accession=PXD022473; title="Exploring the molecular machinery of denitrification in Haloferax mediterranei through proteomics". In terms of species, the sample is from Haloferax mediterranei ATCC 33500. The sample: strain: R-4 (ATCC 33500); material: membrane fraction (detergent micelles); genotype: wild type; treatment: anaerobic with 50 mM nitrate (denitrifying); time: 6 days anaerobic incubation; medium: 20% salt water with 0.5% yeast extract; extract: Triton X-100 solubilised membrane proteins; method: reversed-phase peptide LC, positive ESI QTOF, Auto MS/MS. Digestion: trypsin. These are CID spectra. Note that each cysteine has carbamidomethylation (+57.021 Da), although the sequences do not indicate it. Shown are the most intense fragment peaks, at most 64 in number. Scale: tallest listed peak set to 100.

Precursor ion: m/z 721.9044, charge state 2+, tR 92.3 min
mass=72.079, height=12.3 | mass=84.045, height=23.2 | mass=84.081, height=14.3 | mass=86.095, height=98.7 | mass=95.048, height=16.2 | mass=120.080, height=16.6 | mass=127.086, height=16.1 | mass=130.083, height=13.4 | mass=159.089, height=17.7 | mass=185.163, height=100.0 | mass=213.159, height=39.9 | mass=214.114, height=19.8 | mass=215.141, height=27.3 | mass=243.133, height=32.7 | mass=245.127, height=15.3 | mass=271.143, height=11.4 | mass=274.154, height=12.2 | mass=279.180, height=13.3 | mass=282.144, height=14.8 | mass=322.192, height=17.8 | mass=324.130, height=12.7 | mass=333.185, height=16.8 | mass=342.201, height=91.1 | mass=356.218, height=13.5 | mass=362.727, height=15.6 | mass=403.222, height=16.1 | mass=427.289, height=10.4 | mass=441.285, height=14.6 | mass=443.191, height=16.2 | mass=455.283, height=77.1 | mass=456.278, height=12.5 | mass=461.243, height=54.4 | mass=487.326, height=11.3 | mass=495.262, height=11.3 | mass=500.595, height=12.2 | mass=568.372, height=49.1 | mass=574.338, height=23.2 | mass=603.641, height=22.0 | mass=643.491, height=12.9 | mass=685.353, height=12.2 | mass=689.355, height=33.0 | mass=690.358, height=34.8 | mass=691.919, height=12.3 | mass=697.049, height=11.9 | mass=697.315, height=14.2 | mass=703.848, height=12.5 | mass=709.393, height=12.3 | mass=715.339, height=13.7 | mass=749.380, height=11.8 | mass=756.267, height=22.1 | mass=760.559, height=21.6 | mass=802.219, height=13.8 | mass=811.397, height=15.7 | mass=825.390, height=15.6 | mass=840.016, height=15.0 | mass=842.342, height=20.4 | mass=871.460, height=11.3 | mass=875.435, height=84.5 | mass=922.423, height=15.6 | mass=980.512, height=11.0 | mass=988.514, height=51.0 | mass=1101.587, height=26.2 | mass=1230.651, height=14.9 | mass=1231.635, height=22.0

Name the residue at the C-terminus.
R, arginine.

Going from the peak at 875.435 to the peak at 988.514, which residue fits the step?
The peaks are 113.079 apart, matching leucine or isoleucine (L/I) with residue mass 113.084.

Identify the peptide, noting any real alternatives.
#1 LVELLWDIQSAR	99%

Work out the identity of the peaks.
72.079 -> V immonium, 84.045 -> E-H2O immonium, 86.095 -> L/I immonium, 159.089 -> W immonium, 185.163 -> a2, 213.159 -> b2, 243.133 -> EL internal, 333.185 -> y3, 342.201 -> b3, 356.218 -> ELL internal, 427.289 -> a4, 455.283 -> b4, 461.243 -> y4, 568.372 -> b5, 574.338 -> y5, 689.355 -> y6, 875.435 -> y7, 988.514 -> y8, 1101.587 -> y9, 1230.651 -> y10

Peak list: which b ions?
b2, b3, b4 and b5.

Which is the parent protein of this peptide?
Cation-transporting ATPase (tpa04, I3R348), residues 406 to 417 (not unique: other genes encoding it, 1).